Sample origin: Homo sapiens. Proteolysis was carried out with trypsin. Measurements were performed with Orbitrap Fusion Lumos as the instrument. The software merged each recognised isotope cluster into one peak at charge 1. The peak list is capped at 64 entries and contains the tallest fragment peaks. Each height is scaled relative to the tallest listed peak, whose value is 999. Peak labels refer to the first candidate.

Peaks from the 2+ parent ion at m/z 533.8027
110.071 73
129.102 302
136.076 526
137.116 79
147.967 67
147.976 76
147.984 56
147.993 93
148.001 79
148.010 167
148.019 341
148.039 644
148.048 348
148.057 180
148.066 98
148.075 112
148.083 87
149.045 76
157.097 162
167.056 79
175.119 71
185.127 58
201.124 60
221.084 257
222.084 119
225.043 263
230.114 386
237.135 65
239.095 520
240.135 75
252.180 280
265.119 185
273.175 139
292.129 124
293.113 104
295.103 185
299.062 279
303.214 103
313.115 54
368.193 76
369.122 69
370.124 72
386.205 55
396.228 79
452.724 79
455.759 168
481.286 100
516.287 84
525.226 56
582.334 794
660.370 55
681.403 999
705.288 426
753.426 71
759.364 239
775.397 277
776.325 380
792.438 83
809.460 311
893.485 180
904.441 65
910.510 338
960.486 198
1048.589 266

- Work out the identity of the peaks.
  252.180  y2+
481.286  y4+
582.334  y5+
681.403  y6+
809.460  y7+
910.510  y8+
455.759  y8++
157.097  b2+
386.205  b4+
137.116  y1-H2O+
792.438  y7-NH3+
396.228  y7-H2O++
893.485  y8-NH3+
240.135  b3-H2O+
368.193  b4-H2O+
129.102  a2+

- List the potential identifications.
  1. GVTQVTTQPK[Label:13C(6)15N(2)] (99%)

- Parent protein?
  mRNA-capping enzyme (RNGTT, O60942), residues 240 to 249.